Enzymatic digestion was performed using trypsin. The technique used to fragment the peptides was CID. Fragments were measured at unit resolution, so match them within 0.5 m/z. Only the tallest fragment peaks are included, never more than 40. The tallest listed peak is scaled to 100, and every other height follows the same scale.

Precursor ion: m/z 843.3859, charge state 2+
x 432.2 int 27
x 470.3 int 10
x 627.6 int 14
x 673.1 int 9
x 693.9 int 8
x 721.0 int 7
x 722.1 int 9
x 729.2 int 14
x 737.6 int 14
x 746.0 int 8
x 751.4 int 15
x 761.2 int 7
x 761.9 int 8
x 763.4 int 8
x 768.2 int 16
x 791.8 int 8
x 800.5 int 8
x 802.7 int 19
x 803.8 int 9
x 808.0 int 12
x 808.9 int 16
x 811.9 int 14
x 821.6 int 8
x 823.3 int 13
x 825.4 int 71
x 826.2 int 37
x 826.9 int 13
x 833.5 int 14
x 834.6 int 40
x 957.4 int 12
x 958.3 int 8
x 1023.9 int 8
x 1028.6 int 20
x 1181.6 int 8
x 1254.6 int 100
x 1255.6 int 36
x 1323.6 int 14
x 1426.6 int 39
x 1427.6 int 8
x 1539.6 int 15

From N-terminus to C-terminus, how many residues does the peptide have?
Its length is 15 residues.

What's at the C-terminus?
Lysine [K].

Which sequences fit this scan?
C(cam)VGDPEADEENPILK - very high

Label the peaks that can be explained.
y4 at 470.3 | y8 at 957.4 | y9 at 1028.6 | y11 at 1254.6 | y13 at 1426.6 | y14 2+ at 763.4 | b4 at 432.2 | b7 at 729.2 | b14 at 1539.6 | y7-NH3 at 825.4 | parent-H2O 2+ at 834.6 | y7-NH3 13C at 826.2 | y8 13C at 958.3 | y11 13C at 1255.6 | y13 13C at 1427.6

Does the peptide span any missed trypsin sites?
None were missed.

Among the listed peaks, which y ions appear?
y4, y8, y9, y11, y13 and y14.

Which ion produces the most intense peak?
m/z 1254.6, ion y11, the last 11 residues (PEADEENPILK), charge 1+.